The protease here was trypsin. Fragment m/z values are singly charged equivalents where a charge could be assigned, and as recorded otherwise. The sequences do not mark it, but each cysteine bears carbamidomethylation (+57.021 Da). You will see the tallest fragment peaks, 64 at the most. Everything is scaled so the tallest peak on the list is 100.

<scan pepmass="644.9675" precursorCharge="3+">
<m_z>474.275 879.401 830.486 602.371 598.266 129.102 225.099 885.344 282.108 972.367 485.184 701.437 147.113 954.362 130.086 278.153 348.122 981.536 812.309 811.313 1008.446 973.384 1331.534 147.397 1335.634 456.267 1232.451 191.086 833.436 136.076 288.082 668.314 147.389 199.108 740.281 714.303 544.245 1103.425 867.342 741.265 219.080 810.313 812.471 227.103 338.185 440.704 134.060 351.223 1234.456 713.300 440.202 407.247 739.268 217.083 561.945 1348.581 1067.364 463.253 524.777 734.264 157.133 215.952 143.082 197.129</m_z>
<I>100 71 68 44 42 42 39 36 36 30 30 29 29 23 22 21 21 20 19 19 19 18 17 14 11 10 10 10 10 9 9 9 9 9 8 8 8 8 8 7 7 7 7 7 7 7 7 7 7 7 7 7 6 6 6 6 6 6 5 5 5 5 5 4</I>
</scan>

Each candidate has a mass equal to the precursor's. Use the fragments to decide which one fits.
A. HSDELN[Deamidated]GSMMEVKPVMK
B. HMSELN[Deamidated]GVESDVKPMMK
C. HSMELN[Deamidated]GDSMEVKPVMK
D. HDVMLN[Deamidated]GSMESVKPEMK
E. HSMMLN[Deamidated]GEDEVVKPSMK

Final answer: C, HSMELN[Deamidated]GDSMEVKPVMK. The matched b and y ions number 12 for A, 7 for B, 19 for C, 2 for D and 3 for E.

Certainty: 98%
Peak assignments: {"y1-H2O": 129.102, "y1-NH3": 130.086, "y1": 147.113, "int SM-CO": 191.086, "int PV": 197.129, "int SM": 219.080, "b2": 225.099, "y2": 278.153, "int N[Deamidated]GD": 288.082, "int SME": 348.122, "y6²⁺": 351.223, "y4-H2O": 456.267, "y4": 474.275, "b4": 485.184, "y9²⁺": 524.777, "b5": 598.266, "y5": 602.371, "y12²⁺": 668.314, "y6": 701.437, "b6": 713.300, "y7-H2O": 812.471, "y7": 830.486, "b8-H2O": 867.342, "b8": 885.344, "b9-H2O": 954.362, "b9": 972.367, "b10": 1103.425, "b11": 1232.451, "b12": 1331.534, "y12": 1335.634}